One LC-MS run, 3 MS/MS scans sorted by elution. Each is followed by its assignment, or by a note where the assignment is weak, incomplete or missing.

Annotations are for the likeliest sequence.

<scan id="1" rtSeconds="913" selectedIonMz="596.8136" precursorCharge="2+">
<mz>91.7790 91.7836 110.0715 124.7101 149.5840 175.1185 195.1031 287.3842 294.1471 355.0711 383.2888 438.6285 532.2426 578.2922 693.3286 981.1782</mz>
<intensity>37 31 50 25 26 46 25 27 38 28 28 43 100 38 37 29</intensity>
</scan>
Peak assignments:
175.1185 → y1+ +R
532.2426 → b5+
Plausible peptides:
  SPSPYRSRSR (0.40)
  another sequence or form (0.60)

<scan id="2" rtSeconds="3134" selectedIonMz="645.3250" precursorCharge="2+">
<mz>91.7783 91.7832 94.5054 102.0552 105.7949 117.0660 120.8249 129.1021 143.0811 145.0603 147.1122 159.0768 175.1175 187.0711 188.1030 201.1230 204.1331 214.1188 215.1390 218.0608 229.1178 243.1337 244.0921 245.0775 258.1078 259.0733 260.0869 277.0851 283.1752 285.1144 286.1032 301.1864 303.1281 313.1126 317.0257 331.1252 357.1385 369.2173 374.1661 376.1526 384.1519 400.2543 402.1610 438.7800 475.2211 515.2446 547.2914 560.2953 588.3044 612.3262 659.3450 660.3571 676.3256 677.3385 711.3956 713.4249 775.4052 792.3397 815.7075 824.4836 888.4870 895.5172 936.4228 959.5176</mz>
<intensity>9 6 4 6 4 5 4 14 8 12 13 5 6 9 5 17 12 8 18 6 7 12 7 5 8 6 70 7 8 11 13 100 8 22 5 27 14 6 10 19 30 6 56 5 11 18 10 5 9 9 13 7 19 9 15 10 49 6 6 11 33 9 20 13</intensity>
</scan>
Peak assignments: -
Plausible peptides: no confident match

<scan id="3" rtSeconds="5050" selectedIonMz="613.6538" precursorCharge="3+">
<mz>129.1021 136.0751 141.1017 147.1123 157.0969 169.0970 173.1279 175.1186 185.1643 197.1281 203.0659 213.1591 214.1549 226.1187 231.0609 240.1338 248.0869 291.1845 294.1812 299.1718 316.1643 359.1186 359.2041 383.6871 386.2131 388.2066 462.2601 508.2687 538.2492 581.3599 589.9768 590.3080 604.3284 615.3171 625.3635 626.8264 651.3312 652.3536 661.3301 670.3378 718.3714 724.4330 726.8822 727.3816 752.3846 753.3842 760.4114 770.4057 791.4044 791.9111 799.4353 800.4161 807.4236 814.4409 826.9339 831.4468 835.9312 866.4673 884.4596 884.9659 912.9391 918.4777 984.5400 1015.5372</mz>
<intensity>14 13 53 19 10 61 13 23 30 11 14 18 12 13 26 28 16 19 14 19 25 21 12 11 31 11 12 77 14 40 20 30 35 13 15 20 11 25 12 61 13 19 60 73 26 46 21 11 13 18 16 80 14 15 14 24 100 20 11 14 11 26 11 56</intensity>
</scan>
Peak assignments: -
Plausible peptides: no reliable match

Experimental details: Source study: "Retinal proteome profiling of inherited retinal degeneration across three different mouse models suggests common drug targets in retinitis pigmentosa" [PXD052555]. Organism(s): Mus musculus. Retinal proteomes of inherited retinal degeneration mouse models were compared with age- and sex-matched wild-type mice to find shared disease pathways and possible drug targets in retinitis pigmentosa. This set holds the rd10 cohort reared in darkness to postnatal day 28, then moved to cyclic light and sampled at postnatal day 38, with 6 rd10 and 6 wild-type retinas analysed by data-dependent acquisition. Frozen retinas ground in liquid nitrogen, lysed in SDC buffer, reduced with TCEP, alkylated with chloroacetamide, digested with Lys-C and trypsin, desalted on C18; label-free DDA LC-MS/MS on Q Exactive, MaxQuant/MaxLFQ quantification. Experimental condition: material: retina; genotype: Pde6b rd10 homozygous; health: retinitis pigmentosa model; time: postnatal day 38; setting: dark rearing to postnatal day 28, then cyclic light rearing for 9 days; sex: male. The proteins underwent trypsin digestion. How were the spectra acquired? On Q Exactive, using HCD.